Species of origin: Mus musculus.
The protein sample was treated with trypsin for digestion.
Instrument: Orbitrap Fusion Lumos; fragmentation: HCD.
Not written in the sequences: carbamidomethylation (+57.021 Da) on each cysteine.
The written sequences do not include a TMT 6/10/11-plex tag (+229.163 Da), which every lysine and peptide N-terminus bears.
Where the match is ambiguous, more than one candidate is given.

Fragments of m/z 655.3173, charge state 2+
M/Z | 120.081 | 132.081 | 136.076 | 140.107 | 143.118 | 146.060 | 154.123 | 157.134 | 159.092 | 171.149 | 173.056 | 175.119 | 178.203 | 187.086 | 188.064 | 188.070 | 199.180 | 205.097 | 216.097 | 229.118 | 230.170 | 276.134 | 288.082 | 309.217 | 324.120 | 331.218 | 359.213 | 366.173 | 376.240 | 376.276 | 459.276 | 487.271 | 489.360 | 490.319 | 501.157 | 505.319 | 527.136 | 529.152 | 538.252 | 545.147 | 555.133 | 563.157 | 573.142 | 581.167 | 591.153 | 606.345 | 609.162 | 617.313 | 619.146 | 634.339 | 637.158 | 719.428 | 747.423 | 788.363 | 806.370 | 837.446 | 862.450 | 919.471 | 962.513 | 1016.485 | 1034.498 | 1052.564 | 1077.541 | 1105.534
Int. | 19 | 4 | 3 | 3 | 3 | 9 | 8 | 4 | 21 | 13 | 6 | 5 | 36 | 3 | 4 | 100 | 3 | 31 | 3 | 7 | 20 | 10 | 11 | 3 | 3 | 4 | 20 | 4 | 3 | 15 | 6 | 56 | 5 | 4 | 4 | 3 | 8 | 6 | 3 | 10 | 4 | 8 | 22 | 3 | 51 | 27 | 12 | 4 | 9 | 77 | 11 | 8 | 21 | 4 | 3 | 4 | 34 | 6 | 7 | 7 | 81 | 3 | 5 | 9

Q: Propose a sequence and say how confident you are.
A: EQFLDGDAW, 99%

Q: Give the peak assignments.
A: 205.097 (y_1), 276.134 (y_2), 359.213 (b_1), 487.271 (b_2), 634.339 (b_3), 747.423 (b_4), 862.450 (b_5), 919.471 (b_6), 1034.498 (b_7), 1105.534 (b_8), 187.086 (y_1-H2O), 617.313 (b_3-NH3), 1016.485 (b_7-H2O), 331.218 (a_1), 459.276 (a_2), 606.345 (a_3), 719.428 (a_4), 1077.541 (a_8), 173.056 (internal DG), 229.118 (internal LD), 288.082 (internal DGD), 120.081 (imm. F), 159.092 (imm. W), 230.170 (whole tag)